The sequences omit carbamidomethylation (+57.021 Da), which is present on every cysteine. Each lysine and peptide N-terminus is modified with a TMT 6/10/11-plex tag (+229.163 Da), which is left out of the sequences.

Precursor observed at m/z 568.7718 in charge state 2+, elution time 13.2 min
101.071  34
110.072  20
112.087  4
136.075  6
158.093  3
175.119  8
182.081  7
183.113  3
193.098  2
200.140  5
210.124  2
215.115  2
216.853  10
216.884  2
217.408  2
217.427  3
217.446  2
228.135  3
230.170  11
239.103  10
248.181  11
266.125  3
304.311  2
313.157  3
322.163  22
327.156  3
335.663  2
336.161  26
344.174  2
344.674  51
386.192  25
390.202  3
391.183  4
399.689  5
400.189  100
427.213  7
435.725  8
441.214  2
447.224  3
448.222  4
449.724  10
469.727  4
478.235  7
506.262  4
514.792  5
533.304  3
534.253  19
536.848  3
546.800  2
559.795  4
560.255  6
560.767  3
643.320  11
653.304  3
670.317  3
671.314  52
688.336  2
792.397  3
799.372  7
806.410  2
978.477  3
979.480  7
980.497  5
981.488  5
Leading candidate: CGSHQVGY
Assignment confidence: high, 99%
Modifications: only the fixed ones
Chemical formula: C45[13C]4H74N13[15N]O15S
Precursor mass error: +0.6 ppm
Explained intensity: 62%
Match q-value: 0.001
Protein match: Poly [ADP-ribose] polymerase (Parp3, A0A8I5ZLL0)
Species: Rattus norvegicus
Neutral mass: 1135.529 Da
Termini: one end was not made by the enzyme
Stretches of unproven order: none
Peaks accounted for:
101.071  34 (Imm-Q)
110.072  20 (Imm-H)
112.087  4 (n/a)
136.075  6 (Imm-Y)
158.093  3 (n/a)
175.119  8 (n/a)
182.081  7 (y1)
183.113  3 (n/a)
193.098  2 (n/a)
200.140  5 (int(QV-CO))
210.124  2 (n/a)
215.115  2 (n/a)
216.853  10 (n/a)
216.884  2 (n/a)
217.408  2 (n/a)
217.427  3 (n/a)
217.446  2 (n/a)
228.135  3 (int(QV))
230.170  11 (cleaved tag)
239.103  10 (y2)
248.181  11 (n/a)
266.125  3 (int(HQ))
304.311  2 (n/a)
313.157  3 (n/a)
322.163  22 (n/a)
327.156  3 (b4-H2O++)
335.663  2 (n/a)
336.161  26 (b4++)
344.174  2 (n/a)
344.674  51 (n/a)
386.192  25 (n/a)
390.202  3 (b1)
391.183  4 (b5-H2O++)
399.689  5 (n/a)
400.189  100 (b5++)
427.213  7 (n/a)
435.725  8 (n/a)
441.214  2 (b6-NH3++)
447.224  3 (b2)
448.222  4 (y4-H2O)
449.724  10 (b6++)
469.727  4 (b7-NH3++)
478.235  7 (b7++)
506.262  4 (a3)
514.792  5 (n/a)
533.304  3 (n/a)
534.253  19 (b3)
536.848  3 (n/a)
546.800  2 (n/a)
559.795  4 (n/a)
560.255  6 (parent-NH3++)
560.767  3 (n/a)
643.320  11 (a4)
653.304  3 (b4-H2O)
670.317  3 (n/a)
671.314  52 (b4)
688.336  2 (n/a)
792.397  3 (n/a)
799.372  7 (b5)
806.410  2 (n/a)
978.477  3 (n/a)
979.480  7 (n/a)
980.497  5 (n/a)
981.488  5 (n/a)

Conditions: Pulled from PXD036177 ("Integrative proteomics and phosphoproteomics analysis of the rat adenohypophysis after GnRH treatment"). Organism: Rattus norvegicus. Digested with trypsin. Peptides were fragmented with HCD and the spectra were recorded on Q Exactive HF.